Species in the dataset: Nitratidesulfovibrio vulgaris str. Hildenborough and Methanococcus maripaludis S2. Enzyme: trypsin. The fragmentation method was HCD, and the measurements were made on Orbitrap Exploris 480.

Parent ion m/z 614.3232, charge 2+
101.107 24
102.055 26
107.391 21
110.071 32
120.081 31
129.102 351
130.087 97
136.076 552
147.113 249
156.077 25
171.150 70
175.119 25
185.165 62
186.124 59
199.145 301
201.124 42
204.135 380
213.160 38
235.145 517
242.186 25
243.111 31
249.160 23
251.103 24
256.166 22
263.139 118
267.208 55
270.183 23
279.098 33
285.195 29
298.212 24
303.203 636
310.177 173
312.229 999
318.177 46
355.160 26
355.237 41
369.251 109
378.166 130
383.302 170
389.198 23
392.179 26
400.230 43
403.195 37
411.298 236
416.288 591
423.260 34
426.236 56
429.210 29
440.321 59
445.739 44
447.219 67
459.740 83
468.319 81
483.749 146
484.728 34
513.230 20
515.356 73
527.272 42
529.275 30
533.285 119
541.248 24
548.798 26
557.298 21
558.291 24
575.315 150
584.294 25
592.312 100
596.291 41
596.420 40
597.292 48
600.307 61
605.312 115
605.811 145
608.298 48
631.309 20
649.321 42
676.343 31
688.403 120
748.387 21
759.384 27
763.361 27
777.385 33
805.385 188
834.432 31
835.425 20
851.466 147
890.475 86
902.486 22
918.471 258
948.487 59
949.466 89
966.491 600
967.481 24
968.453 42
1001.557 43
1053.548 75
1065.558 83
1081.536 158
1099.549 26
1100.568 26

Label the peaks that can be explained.
y1 at 147.113 | y2 at 310.177 | y3 at 423.260 | b3 at 400.230 | b4 at 529.275 | b5 at 676.343 | b6 at 805.385 | b6++ at 403.195 | b7 at 918.471 | b7++ at 459.740 | b8 at 1081.536 | y1-H2O at 129.102 | y1-NH3 at 130.087 | y8-H2O++ at 527.272 | a6 at 777.385 | a7 at 890.475 | precursor-H2O++ at 605.312 | precursor-NH3++ at 605.811 | immonium K at 101.107 | immonium E at 102.055 | immonium F at 120.081 | immonium Y at 136.076

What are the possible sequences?
- RKDEFELYK | confident